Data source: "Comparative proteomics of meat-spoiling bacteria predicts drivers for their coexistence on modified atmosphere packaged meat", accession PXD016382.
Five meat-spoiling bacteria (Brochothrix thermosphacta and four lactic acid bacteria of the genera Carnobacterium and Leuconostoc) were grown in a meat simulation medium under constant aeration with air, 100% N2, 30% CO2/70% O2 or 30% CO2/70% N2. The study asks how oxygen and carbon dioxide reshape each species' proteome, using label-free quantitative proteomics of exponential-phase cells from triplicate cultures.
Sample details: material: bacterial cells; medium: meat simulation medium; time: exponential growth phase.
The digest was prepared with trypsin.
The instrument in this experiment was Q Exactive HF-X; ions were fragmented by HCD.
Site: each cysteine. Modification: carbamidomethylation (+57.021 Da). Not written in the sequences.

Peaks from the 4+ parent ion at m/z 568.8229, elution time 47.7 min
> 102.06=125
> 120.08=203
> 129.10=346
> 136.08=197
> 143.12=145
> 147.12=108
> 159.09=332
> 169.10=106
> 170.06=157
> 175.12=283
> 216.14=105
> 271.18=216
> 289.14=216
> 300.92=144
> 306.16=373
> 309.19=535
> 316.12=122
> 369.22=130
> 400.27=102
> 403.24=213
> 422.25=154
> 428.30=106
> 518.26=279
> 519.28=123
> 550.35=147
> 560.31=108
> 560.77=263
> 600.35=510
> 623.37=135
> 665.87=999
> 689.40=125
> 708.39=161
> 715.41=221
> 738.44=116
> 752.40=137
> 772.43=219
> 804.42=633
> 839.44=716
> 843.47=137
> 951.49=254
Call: SKVLTAENVMIRPTTIDIDR (90%)
Modifications: none
Formula: C97H170N28O32S
Calculated monoisotopic mass: 2271.2257 Da
Matched intensity: 32%
Bond coverage: 8 of 19
Protein match: Quaternary amine transport ATP-binding protein (opuAA, A0A1D2KA31)
Species: Brochothrix thermosphacta
Neutral mass: 2271.262 Da
Fragment annotation:
102.06  immonium E
175.12  y1
216.14  b2
403.24  y3
518.26  y4
600.35  y10++
665.87  y11++
715.41  y12++
772.43  y13++
843.47  b8